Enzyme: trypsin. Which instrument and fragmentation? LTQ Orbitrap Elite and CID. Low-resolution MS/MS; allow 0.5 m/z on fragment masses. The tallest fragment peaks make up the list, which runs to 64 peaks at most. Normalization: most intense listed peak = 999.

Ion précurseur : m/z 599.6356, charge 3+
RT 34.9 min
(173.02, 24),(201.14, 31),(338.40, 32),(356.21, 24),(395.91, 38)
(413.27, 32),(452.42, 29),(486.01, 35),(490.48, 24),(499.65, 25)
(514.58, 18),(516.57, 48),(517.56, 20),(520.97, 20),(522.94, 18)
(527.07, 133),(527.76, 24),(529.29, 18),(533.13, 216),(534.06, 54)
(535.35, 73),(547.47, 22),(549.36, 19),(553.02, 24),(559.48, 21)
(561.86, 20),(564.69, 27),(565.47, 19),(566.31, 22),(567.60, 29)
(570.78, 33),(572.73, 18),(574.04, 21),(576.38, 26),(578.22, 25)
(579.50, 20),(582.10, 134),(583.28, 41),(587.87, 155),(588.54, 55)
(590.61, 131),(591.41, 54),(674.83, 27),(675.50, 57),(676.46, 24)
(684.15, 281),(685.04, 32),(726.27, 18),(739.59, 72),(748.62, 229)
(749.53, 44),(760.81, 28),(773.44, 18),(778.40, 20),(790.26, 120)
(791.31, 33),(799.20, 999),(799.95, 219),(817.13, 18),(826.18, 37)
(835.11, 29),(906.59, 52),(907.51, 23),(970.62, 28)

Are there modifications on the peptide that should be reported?
The answer is no.

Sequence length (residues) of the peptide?
The peptide has 16 residues.

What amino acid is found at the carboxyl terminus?
Lysine (K).

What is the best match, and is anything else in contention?
SLTEYGDKIDAAEKEK (confidence 99%)

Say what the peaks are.
533.13 = y4; 790.26 = y7; 684.15 = y12++; 748.62 = y13++; 799.20 = y14++; 201.14 = b2; 527.07 = y14-H2O+++; 173.02 = a2; 534.06 = y4 isotope; 791.31 = y7 isotope

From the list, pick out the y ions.
y4, y7, y12, y13 and y14.

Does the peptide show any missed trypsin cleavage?
2 left uncut: after K8 and K14.